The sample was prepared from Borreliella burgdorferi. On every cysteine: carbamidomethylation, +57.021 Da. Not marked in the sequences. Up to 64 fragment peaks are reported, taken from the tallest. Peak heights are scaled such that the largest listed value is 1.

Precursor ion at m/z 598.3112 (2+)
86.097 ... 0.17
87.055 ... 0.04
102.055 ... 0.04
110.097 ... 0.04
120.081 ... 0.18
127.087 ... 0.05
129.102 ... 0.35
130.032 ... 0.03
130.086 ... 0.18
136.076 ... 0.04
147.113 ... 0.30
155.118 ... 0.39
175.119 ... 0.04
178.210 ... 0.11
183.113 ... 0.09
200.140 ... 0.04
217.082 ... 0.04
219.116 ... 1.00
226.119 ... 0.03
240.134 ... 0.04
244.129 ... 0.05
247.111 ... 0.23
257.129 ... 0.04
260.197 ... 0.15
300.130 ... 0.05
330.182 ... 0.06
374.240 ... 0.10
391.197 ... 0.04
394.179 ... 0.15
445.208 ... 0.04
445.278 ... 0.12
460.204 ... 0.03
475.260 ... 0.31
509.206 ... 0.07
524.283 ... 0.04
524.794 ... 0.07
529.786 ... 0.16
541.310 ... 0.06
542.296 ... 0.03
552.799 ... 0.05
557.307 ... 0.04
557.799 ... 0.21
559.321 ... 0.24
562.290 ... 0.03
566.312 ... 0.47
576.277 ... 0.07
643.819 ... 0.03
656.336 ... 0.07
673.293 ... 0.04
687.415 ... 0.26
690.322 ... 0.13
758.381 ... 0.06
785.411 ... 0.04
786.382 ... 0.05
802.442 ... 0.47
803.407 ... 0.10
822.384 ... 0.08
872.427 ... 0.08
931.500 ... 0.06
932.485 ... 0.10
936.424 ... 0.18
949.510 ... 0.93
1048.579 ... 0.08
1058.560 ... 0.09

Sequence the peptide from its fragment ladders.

For the precursor at m/z 598.3112 in charge state 2+, the neutral mass is 1194.608 Da.

The y ladder begins at 19.018 (water plus a proton) and is read from the C-terminus:
y1 147.113: +128.095 = K
y2 260.197: +113.084 = L/I
y3 374.240: +114.043 = N
y4 445.278: +71.038 = A
y5 559.321: +114.043 = N
y6 687.415: +128.094 = K
y7 802.442: +115.027 = D
y8 949.510: +147.068 = F
y9 1048.579: +99.069 = V
MH+ minus the last y ion: 147.04 = M(+15.99)

b series | from N-terminus | start H+ (1.007):
b2 247.111: +246.104 = a mass that would fit M(+15.99) + V
b3 394.179: +147.068 = F
b4 509.206: +115.027 = D
b ion 822.384: +313.178 = an unread stretch
b ion 936.424: +114.040 = N
What remains between the final b ion and the whole peptide (MH+, less water)? 241.18 = a mass that would fit K + L/I

So the match is M(+15.99)VFDKNANIK, and its mass works out to 1194.607 Da. The mass differences alone cannot distinguish L from I.

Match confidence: very high
Peak annotations: imm(L/I) 86.097; imm(N) 87.055; imm(F) 120.081; y1-H2O 129.102; y1-NH3 130.086; y1 147.113; b2-CH4SO 183.113; a2 219.116; DK internal 244.129; b2 247.111; y2 260.197; NAN internal 300.130; b3-CH4SO 330.182; y3 374.240; FDK internal 391.197; b3 394.179; b4-CH4SO 445.208; y4 445.278; b8-NH3^2 460.204; y8^2 475.260; b4 509.206; y9^2 524.794; y5-NH3 542.296; y5 559.321; parent-CH4SO^2 566.312; y6 687.415; b7-CH4SO 758.381; y7-NH3 785.411; y7 802.442; b7 822.384; b8-CH4SO 872.427; y8-H2O 931.500; y8-NH3 932.485; b8 936.424; y8 949.510; y9 1048.579